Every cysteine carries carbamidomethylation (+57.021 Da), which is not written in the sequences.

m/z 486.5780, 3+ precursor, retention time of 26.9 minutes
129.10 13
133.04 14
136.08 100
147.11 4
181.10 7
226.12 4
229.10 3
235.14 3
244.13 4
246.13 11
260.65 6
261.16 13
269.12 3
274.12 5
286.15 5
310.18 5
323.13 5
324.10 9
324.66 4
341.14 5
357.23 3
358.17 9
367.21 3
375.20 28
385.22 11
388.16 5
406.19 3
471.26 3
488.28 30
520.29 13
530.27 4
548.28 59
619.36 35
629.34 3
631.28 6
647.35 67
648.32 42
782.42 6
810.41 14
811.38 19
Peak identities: y1 (147.11) | y2 (261.16) | y3 (375.20) | y4 (488.28) | y5 (648.32) | y5²⁺ (324.66) | y6 (811.38) | y6²⁺ (406.19) | b2 (286.15) | b3 (385.22) | b4 (548.28) | b5 (647.35) | b6 (810.41) | y1-H2O (129.10) | y2-NH3 (244.13) | y3-NH3 (358.17) | y4-NH3 (471.26) | y5-NH3 (631.28) | b2-NH3 (269.12) | b3-H2O (367.21) | b4-H2O (530.27) | b5-H2O (629.34) | a3 (357.23) | a4 (520.29) | a5 (619.36) | a6 (782.42) | int. CI-CO (246.13) | int. CI (274.12) | int. YC (324.10) | int. CIN (388.16) | C(cam) immonium (133.04) | Y immonium (136.08)
Candidates: {"ERVYVYCINNK": "99%"}
PTMs: only the fixed ones
Formula: C64H100N18O19S
Mass error: -0.8 ppm
Observed mass: 1456.712 Da

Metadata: Experimental condition: run type: standard. The method of fragmentation was HCD. The sample consists of synthetic peptides.